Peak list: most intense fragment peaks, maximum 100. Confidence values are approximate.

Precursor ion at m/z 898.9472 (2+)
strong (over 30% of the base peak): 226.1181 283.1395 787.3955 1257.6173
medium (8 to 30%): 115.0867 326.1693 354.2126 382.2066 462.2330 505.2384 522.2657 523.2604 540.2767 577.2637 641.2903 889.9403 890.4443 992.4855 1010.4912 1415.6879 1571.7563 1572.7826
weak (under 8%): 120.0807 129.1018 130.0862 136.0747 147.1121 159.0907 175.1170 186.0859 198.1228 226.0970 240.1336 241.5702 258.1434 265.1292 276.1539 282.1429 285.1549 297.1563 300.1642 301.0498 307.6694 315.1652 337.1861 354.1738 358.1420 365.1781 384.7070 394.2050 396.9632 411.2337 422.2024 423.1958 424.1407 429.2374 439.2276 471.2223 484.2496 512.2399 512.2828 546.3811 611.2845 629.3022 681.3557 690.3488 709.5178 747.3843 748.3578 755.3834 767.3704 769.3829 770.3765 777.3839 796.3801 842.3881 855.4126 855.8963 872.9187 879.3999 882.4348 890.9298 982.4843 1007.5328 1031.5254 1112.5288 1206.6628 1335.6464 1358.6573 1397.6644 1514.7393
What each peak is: 147.1121: y1, 276.1539: y2, 462.2330: y3, 577.2637: y4, 690.3488: y5, 787.3955: y6, 1031.5254: y8, 1257.6173: y10, 629.3022: y10^2, 1358.6573: y11, 1415.6879: y12, 1514.7393: y13, 1571.7563: y14, 226.1181: b2, 283.1395: b3, 382.2066: b4, 439.2276: b5, 540.2767: b6, 1010.4912: b10, 1335.6464: b13, 129.1018: y1-H2O, 130.0862: y1-NH3, 258.1434: y2-H2O, 769.3829: y6-H2O, 770.3765: y6-NH3, 1397.6644: y12-H2O, 777.3839: y14-H2O^2, 265.1292: b3-H2O, 365.1781: b4-NH3, 422.2024: b5-NH3, 522.2657: b6-H2O, 748.3578: b8-H2O, 879.3999: b9-H2O, 992.4855: b10-H2O, 198.1228: a2, 354.2126: a4, 411.2337: a5, 512.2828: a6, 889.9403: parent-H2O^2, 890.4443: parent-NH3^2, 186.0859: int. QG, 285.1549: int. QGV, 315.1652: int. GVGT, 326.1693: int. PLD, 358.1420: int. PEM, 471.2223: int. PEMI, 641.2903: int. PLDWE, 159.0907: imm W
Proposed sequence: PQGVGTPEMIPLDWEK, secure, 99%
Chemical formula: C81H125N19O25S
Calculated monoisotopic mass: 1795.8815 Da
Precursor mass error: -0.9 ppm
Matched intensity: 83%

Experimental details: Sample: Homo sapiens. Acquired with HCD fragmentation.